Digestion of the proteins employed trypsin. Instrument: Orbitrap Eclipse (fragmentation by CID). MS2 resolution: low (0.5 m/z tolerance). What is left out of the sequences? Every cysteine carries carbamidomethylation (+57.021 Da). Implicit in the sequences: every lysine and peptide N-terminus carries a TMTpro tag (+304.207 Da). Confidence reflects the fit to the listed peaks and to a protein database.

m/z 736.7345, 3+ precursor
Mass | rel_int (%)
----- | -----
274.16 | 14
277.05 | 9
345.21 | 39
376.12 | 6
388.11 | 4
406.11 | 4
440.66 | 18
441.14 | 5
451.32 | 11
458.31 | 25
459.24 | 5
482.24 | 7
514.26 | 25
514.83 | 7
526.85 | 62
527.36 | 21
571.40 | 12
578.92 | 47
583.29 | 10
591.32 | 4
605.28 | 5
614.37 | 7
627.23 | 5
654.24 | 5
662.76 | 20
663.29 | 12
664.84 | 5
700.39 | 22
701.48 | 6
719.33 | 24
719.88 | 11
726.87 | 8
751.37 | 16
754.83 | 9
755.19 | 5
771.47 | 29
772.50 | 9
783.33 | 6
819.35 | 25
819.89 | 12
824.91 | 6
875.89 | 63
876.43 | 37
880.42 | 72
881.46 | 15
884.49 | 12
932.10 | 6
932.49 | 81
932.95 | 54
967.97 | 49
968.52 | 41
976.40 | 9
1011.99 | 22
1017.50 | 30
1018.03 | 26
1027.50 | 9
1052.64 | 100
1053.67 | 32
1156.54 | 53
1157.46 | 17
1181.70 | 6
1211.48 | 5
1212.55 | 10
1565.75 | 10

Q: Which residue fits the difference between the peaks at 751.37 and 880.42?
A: Gap of 129.05 observed, consistent with residue mass 129.04 for glutamate (E).

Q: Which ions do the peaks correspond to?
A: y2 +VR 274.16, y3 +A 345.21, y4 +L 458.31, y5 +L 571.40, y6 +E 700.39, y7 +A 771.47, y8 +L 884.49, y10 +PA 1052.64, y10++ 526.85, y11 +E 1181.70, y11++ 591.32, y12++ +F 664.84, b2 +YD 583.29, b4 +PA 751.37, b5 +E 880.42, b5++ 440.66, b6 +F 1027.50, b6++ 514.26, b7 +E 1156.54, b7++ 578.92, b8++ +P 627.23, b9++ +A 662.76, b10++ +L 719.33, b11++ +A 754.83, b12++ +E 819.35, b13++ +L 875.89, b14++ +L 932.49, b15++ +A 967.97, b16++ +V 1017.50, y4 isotope 459.24, y6 isotope 701.48, y7 isotope 772.50, b5 isotope 881.46, y10 isotope 1053.67, b7 isotope 1157.46

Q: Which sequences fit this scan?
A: YDPAEFEPALAELLAVR
Posterior probability: 99%
Could also be: nothing close